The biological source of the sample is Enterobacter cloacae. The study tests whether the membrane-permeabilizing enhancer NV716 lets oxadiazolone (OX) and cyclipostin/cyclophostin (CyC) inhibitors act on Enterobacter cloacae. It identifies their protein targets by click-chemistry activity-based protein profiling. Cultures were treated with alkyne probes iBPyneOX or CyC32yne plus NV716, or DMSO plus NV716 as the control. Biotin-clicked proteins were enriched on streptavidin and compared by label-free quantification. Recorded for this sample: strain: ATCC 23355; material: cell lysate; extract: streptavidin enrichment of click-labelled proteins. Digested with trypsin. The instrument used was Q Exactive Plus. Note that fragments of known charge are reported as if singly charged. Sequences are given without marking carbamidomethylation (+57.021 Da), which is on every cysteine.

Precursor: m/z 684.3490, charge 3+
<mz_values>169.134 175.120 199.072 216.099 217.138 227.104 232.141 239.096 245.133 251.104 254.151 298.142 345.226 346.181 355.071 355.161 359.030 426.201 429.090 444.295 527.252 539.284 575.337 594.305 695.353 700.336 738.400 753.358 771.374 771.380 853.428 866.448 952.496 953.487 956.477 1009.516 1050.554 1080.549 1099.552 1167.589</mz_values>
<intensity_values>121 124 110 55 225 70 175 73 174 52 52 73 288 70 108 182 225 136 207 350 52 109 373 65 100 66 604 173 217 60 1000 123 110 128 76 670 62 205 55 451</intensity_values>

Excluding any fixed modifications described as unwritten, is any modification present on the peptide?
No reportable modification.

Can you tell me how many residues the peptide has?
Residues: 19.

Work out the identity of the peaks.
853.43 y7
1009.52 y9
738.40 y6
1167.59 y11
575.34 y5
444.30 y4
345.23 y3
217.14 a2
771.37 b7
1080.55 y10
355.16 internal PEQ
232.14 y2
245.13 b2
753.36 b7-H2O
426.20 internal PEQA
953.49 b9-H2O
175.12 y1
866.45 b8-H2O
952.50 y8
539.28 internal PEQAL
227.10 internal PE
346.18 b3
700.34 b6
1099.55 b11
216.10 internal SAG

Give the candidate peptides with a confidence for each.
IMTPEQALSAGVDYMVIGR [99%]

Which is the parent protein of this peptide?
Orotidine 5'-phosphate decarboxylase (pyrF, A0ABD0BUA1), residues 204 to 222.

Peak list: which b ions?
b2, b3, b6, b7 and b11.

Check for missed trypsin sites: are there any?
Missed cleavages: none.

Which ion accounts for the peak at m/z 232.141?
That's y2 at m/z 232.141, in other words the last 2 residues (GR), charge 1+.